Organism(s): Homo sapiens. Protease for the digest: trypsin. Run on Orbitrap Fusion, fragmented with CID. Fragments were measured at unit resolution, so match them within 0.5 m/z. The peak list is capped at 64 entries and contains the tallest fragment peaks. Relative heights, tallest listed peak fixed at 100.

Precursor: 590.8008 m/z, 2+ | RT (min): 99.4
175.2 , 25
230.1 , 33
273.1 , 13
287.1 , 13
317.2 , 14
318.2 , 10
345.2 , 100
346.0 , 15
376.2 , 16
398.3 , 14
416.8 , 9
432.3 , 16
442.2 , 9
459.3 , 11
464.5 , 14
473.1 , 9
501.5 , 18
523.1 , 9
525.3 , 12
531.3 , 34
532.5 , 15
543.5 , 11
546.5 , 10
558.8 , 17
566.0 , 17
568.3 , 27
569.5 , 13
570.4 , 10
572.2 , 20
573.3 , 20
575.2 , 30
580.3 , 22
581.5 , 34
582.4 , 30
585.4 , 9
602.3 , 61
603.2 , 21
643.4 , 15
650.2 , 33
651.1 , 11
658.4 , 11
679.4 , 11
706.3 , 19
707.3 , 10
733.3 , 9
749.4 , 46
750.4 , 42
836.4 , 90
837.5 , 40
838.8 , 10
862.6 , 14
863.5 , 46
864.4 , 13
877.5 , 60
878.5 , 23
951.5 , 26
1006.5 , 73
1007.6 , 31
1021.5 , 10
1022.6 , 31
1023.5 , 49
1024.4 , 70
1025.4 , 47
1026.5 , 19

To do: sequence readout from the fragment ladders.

The precursor, m/z 590.8008 with charge state 2+, has neutral mass 1179.587 Da.

y series | from C-terminus | start H2O + H+ (19.018):
y1 175.2: +156.2 = R
y3 432.3: +257.1 = a gap consistent with A + W, or C(+57.02) + P, or E + Q, or R + T
y5 650.2: +217.9 = a gap consistent with A + F, or A + M(+15.99), or M + S
y6 836.4: +186.2 = W
Subtracting the last y ion from MH+: 344.2 = D with the terminal +229.16

b ions, from the N-terminus, starting at a proton (1.007):
b1 345.2: +344.2 = D with the terminal +229.16
b2 531.3: +186.1 = W
b3 602.3: +71.0 = A
b4 749.4: +147.1 = F
b5 877.5: +128.1 = Q
b6 1006.5: +129.0 = E
From the final b ion to the whole peptide (MH+ minus water): 156.1 = R

Peptide match [+229.1629]-DWAFQER; calc. mass 1179.588 Da.

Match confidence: 95%
Labelled peaks: y1 at 175.2, a1 at 317.2, b1 at 345.2, y3 at 432.3, b2 at 531.3, b2 iso1 at 532.5, parent-H2O 2+ at 581.5, b3 at 602.3, b3 iso1 at 603.2, y5 at 650.2, y5 iso1 at 651.1, b4 at 749.4, y6 at 836.4, y6 iso1 at 837.5, b5 at 877.5, b5 iso1 at 878.5, b6 at 1006.5, b6 iso1 at 1007.6